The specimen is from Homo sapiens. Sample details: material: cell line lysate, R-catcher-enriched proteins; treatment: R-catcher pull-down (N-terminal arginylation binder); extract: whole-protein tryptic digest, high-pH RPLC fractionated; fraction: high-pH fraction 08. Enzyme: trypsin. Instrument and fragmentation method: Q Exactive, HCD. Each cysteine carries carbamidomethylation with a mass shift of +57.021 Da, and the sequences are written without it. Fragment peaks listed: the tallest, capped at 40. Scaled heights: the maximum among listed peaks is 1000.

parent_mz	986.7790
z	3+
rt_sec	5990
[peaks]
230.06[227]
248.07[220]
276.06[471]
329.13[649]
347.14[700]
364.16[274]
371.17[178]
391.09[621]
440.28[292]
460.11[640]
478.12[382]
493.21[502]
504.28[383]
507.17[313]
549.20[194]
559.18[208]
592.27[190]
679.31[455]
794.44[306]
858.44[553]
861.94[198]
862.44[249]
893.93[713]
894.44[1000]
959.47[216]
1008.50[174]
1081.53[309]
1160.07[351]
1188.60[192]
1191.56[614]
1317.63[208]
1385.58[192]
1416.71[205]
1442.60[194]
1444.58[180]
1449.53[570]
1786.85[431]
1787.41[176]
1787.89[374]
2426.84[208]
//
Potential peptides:
1. CDDSVGYFVEPCIVESKDPQEPIM(ox)K	90%
Molecular formula: C127H196N30O45S3
Calculated monoisotopic mass: 2957.3133 Da
Bonds covered: 11 of 24
Precursor neutral mass: 2957.315 Da
Stretches of unproven order: C1-D2, G6-Y7, F8-E10, P11-I13, S16-D18, P19-E21, P22-K25
Peak assignments: 504.28 (y4), 858.44 (y7 +PQE), 1188.60 (y10 +SKD), 1317.63 (y11 +E), 1416.71 (y12 +V), 1786.85 (y15 +PCI), 893.93 (y15++), 1081.53 (y18++ +FVE), 1191.56 (y20++ +GY), 276.06 (b2 +CD), 391.09 (b3 +D), 478.12 (b4 +S), 440.28 (y4-CH4SO), 794.44 (y7-CH4SO), 861.94 (y15-CH4SO++), 460.11 (b4-H2O), 559.18 (b5-H2O), 248.07 (a2), 371.17 (internal PCI), 862.44 (y15-CH4SO++ 13C), 894.44 (y15++ 13C)